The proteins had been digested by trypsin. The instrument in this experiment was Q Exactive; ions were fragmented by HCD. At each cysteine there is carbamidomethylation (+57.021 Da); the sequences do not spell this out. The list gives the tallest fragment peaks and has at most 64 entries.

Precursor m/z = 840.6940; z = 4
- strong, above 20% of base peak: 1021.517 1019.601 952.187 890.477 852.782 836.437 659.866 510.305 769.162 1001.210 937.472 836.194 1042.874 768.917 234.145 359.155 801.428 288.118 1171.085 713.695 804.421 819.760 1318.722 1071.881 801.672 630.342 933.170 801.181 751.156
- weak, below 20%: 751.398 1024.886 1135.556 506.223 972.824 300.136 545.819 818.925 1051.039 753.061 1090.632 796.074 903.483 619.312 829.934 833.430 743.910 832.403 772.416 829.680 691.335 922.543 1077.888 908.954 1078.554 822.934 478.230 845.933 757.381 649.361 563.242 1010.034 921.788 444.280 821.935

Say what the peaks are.
234.145  y2 +SK
444.280  y4 +PL
922.543  y9
1019.601  y10 +P
510.305  y10 2+
1090.632  y11 +A
545.819  y11 2+
1318.722  y13 +PM
659.866  y13 2+
743.910  y15 2+ +PA
772.416  y16 2+ +G
822.934  y17 2+ +T
1051.039  y22 2+
753.061  y23 3+ +R
796.074  y24 3+ +E
819.760  y25 3+ +A
852.782  y26 3+ +V
890.477  y27 3+ +I
933.170  y28 3+ +K
952.187  y29 3+ +G
1001.210  y30 3+ +F
1024.886  y31 3+ +A
768.917  y31 4+
288.118  b3 +SAE
359.155  b4 +A
506.223  b5 +F
563.242  b6 +G
691.335  b7 +K
804.421  b8 +I
903.483  b9 +V
630.342  b12 2+ +AER
908.954  b18 2+
937.472  b19 2+ +G
1021.517  b21 2+ +PA
713.695  b22 3+ +P
1135.556  b23 2+ +M
757.381  b23 3+
1171.085  b24 2+ +A
972.824  b30 3+
1042.874  b32 3+ +PL
1071.881  b33 3+ +S
478.230  a5
836.194  prec-H2O 4+
836.437  prec-NH3 4+
300.136  APM internal
769.162  y31 4+ isotope

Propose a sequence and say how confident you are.
SAEAFGKIVAERPGTNSTGPAPMAPPRAPGPLSK (0.99)